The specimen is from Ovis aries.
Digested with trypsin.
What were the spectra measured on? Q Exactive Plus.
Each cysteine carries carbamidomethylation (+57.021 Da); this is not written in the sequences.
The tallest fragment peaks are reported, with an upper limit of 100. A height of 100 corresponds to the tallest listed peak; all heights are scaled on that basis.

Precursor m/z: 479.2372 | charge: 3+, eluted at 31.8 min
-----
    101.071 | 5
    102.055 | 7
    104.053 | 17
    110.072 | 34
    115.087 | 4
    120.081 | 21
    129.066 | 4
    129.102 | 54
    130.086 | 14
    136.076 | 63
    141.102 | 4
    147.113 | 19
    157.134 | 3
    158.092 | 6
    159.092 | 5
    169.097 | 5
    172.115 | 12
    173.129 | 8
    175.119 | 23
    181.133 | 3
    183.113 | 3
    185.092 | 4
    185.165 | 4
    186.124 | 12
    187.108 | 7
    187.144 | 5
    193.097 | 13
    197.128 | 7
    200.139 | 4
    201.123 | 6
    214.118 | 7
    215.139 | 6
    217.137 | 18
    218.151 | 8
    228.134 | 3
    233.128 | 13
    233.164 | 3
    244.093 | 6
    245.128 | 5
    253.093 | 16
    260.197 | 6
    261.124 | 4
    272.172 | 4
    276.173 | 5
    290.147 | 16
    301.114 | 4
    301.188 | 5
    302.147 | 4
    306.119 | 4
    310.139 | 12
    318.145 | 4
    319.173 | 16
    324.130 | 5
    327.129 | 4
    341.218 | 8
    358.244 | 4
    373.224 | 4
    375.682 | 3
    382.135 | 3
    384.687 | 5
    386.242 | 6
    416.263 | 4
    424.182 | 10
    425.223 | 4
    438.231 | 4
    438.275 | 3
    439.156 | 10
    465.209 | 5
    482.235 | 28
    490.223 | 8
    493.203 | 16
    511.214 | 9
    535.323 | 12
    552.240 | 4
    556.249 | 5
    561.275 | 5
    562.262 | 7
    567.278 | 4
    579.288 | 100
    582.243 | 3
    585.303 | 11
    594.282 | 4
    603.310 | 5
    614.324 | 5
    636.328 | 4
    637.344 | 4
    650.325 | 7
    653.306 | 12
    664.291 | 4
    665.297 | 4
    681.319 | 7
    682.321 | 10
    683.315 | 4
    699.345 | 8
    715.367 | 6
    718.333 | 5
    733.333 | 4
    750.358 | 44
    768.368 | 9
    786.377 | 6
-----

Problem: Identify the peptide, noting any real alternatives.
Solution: KFPPDNSAPYGSR - almost certain

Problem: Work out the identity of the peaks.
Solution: 120.081: imm F; 136.076: imm Y; 158.092: y1-NH3; 175.119: y1; 276.173: b2; 290.147: y5 2+; 302.147: y3-NH3; 310.139: internal PPD; 318.145: internal PYG; 319.173: y3; 327.129: internal PDN; 373.224: b3; 384.687: b7-H2O 2+; 424.182: internal PPDN; 465.209: y4-NH3; 482.235: y4; 511.214: internal PPDNS; 561.275: y5-H2O; 562.262: y5-NH3; 579.288: y5; 585.303: b5; 650.325: y6; 682.321: b6-NH3; 699.345: b6; 768.368: b7-H2O; 786.377: b7

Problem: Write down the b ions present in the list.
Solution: b2, b3, b5, b6 and b7.